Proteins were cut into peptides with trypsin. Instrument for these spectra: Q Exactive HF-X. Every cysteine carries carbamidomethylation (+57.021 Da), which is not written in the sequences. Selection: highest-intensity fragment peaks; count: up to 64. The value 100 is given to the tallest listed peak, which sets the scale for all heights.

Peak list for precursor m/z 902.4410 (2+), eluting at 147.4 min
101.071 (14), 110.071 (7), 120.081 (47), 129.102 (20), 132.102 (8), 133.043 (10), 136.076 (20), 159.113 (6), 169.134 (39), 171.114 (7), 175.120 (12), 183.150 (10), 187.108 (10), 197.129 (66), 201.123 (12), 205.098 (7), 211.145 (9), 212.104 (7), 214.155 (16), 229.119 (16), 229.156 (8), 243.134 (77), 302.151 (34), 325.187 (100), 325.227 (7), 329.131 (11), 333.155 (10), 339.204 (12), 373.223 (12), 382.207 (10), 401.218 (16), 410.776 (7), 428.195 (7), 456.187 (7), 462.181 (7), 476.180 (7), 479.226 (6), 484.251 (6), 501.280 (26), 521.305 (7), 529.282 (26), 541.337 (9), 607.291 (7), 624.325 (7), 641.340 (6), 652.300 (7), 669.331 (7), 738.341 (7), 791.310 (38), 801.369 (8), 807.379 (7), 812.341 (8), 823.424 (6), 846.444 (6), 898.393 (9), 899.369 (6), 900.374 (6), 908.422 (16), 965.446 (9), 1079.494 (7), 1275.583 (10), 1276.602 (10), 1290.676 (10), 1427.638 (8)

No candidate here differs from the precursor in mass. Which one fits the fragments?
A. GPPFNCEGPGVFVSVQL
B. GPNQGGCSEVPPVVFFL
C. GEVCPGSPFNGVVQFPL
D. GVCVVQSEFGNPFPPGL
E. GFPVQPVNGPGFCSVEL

Option E.

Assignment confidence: 0.99
Assignments: {"325.19": "internal PVQ", "243.13": "y2-H2O", "120.08": "immonium F", "302.15": "b3", "501.28": "a5", "529.28": "b5", "908.42": "y8", "401.22": "b4", "101.07": "immonium Q", "373.22": "a4", "133.04": "immonium C(cam)", "1275.58": "y12", "965.45": "y9", "132.10": "y1", "1427.64": "b14-NH3", "205.10": "b2", "476.18": "internal CSVE", "462.18": "internal PGFC", "212.10": "internal GPG", "1079.49": "y10"}